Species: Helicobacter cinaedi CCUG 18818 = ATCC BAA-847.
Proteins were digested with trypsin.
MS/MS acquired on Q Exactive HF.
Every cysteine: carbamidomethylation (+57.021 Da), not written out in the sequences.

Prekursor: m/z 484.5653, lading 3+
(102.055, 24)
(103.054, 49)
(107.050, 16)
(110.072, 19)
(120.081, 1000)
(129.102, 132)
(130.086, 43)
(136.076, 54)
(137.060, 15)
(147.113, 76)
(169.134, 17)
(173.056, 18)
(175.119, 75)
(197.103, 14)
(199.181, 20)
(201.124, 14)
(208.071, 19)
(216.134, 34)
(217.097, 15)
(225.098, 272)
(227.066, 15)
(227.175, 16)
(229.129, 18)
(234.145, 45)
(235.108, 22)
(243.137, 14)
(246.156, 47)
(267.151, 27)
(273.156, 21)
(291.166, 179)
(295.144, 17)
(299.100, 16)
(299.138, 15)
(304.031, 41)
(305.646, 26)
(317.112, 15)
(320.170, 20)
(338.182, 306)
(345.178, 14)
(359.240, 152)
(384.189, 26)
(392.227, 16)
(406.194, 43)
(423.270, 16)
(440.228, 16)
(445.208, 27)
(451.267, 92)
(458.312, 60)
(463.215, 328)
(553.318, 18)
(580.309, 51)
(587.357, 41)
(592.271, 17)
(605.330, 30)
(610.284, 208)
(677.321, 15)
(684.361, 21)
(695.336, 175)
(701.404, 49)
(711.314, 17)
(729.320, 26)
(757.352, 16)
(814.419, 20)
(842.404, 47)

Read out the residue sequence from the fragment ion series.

Taking the precursor at m/z 484.5653 with its charge of 3+, we get a neutral mass of 1450.674 Da.

y series, C-terminal end first, starting from the mass of water plus a proton (19.018):
y1 147.113: +128.095 = K
y2 234.145: +87.032 = S
y3 291.166: +57.021 = G
y4 406.194: +115.028 = D
y5 463.215: +57.021 = G
y6 610.284: +147.069 = F
y7 757.352: +147.068 = F
Subtract the last y ion from the whole peptide (MH+): 694.33 = an unresolved gap

Start at 1.007 (a proton) and follow the b series from the N-terminus:
b2 225.098: +224.091 = perhaps H + S (order unknown)
b3 338.182: +113.084 = L/I
b4 451.267: +113.085 = L/I
b5 580.309: +129.042 = E
b6 695.336: +115.027 = D
b7 842.404: +147.068 = F

The steps fix (224.091 Da)LLEDFFGDGSK, where a mass stands for residues that they leave open. L stands for leucine or isoleucine, which have the same mass.

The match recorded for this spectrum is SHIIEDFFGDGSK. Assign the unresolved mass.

- SH: calculated 224.091, observed 224.091
The peptide's calculated mass is 1450.673 Da.

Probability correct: 0.99
Peak identities:
mz,ion
102.055,imm. E
110.072,imm. H
120.081,imm. F
129.102,y1-H2O
130.086,y1-NH3
147.113,y1
173.056,internal-GD
197.103,a2
199.181,internal-II-CO
216.134,y2-H2O
225.098,b2
227.175,internal-II
234.145,y2
267.151,internal-FF-CO
273.156,y3-H2O
291.166,y3
295.144,internal-FF
305.646,y6(2+)
320.170,b3-H2O
338.182,b3
406.194,y4
423.270,a4
445.208,y5-H2O
451.267,b4
463.215,y5
580.309,b5
592.271,y6-H2O
610.284,y6
677.321,b6-H2O
695.336,b6
757.352,y7
842.404,b7
Probable co-eluting peptide: SKEIFFNEVLAR, 3+, precursor 484.93. Ions: y1 175.119, y2 246.156, b3 345.178, y3 359.240, y4 458.312, b5 605.330